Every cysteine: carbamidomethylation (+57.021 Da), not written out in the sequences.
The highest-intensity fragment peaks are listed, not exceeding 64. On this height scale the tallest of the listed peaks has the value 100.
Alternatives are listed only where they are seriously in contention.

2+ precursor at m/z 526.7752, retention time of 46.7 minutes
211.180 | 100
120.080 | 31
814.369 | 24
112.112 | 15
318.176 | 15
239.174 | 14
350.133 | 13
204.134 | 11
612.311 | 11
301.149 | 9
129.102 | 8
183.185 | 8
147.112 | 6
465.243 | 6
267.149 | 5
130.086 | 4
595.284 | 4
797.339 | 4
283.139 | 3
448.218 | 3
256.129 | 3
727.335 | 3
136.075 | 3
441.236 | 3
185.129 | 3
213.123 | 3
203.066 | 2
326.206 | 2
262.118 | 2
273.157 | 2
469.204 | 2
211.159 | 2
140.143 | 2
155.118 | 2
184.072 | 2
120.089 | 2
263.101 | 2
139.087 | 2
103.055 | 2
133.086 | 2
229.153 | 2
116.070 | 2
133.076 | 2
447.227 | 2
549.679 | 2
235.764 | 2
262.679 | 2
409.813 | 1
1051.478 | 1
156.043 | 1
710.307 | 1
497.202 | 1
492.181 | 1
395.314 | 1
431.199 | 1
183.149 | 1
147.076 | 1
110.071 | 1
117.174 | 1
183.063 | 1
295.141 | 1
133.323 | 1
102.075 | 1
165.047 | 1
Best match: [Delta:H(2)C(2)]-LVSDFFNGK
Confidence: probable
Modified residues: an acetaldehyde adduct on the N-terminus
Theoretical neutral mass: 1051.5338 Da
Precursor mass error: +1.9 ppm
Bonds covered: 7 of 8
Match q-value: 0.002
Source protein: Hsp70 family ATPase (DASC09_040160, A0AAV5QQ49)
Precursor neutral mass: 1051.536 Da
Labelled peaks: a1 112.112, imm(F) 120.080, y1-H2O 129.102, y1-NH3 130.086, y1 147.112, SD internal 203.066, y2 204.134, a2 211.180, b2 239.174, FN internal 262.118, DF internal 263.101, FF-CO internal 267.149, FF internal 295.141, y3-NH3 301.149, y3 318.176, b3 326.206, SDF internal 350.133, b4 441.236, y4-NH3 448.218, y4 465.243, SDFF internal 497.202, y5-NH3 595.284, y5 612.311, y6-NH3 710.307, y6 727.335, y7-NH3 797.339, y7 814.369

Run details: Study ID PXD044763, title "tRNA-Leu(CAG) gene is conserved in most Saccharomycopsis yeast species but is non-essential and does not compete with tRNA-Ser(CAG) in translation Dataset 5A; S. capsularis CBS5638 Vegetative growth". The specimen is from Saccharomycopsis capsularis. Conditions of this sample: strain: CBS5638; material: cells; time: 3 days (vegetative growth); medium: YPD agar. Protease for the digest: trypsin. The fragmentation method was HCD, and the measurements were made on Q Exactive.